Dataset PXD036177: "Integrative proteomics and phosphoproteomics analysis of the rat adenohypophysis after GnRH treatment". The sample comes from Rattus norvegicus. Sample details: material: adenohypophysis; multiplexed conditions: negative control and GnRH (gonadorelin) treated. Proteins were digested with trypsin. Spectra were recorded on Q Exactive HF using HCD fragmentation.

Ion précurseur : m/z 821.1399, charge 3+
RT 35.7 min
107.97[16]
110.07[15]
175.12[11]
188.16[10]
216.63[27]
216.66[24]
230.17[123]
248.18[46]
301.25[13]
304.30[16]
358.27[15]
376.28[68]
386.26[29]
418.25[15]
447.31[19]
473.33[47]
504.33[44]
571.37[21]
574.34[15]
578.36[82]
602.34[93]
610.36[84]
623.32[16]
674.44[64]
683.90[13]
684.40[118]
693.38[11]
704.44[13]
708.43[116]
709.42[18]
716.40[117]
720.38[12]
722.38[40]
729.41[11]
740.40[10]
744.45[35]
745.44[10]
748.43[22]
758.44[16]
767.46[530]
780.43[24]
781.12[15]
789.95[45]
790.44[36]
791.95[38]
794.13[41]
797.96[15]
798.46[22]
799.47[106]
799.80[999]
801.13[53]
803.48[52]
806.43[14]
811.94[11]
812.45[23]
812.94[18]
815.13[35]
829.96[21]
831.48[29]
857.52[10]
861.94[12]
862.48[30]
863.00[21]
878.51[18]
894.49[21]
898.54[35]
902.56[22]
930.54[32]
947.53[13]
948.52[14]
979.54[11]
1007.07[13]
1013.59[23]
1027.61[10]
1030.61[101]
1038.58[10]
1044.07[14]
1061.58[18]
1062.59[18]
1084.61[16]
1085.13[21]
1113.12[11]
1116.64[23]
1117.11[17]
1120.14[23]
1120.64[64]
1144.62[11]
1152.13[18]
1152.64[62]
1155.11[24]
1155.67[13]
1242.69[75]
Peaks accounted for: y1 376.28; y2 504.33; y4 674.44; y5 803.48; y6 902.56; y7 1030.61; y9 1242.69; y12 2+ 930.54; y14 2+ 1038.58; b2 386.26; b4 602.34; b7 2+ 610.36; b9 2+ 716.40; b10 2+ 780.43; b11 2+ 829.96; b12 2+ 894.49; b14 2+ 979.54; y7-NH3 1013.59; y12-CH4SO 2+ 898.54; a2 358.27; a4 574.34; p-CH4SO 3+ 799.80; p-H2O 3+ 815.13; cleaved tag 230.17
Possible identities:
1. [TMT6plex]-GVTDM[Oxidation]IK[TMT6plex]PDQVEGIQK[TMT6plex] (high)
PTMs: a TMT 6/10/11-plex tag on the N-terminus, oxidation on M5, a TMT 6/10/11-plex tag on K7 and a TMT 6/10/11-plex tag on K16
Elemental formula: C99[13C]12H188N23[15N]3O33S
Calculated monoisotopic mass: 2460.3866 Da
Mass error: +4.6 ppm
Bonds covered: 9 of 15
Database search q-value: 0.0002
Protein: Kinectin 1 (Ktn1, A0A8I6A4W2)
Precursor neutral mass: 2460.398 Da
Residues whose order the peaks leave open: G1-V2, T3-D4, M5-K7, P8-D9, G13-I14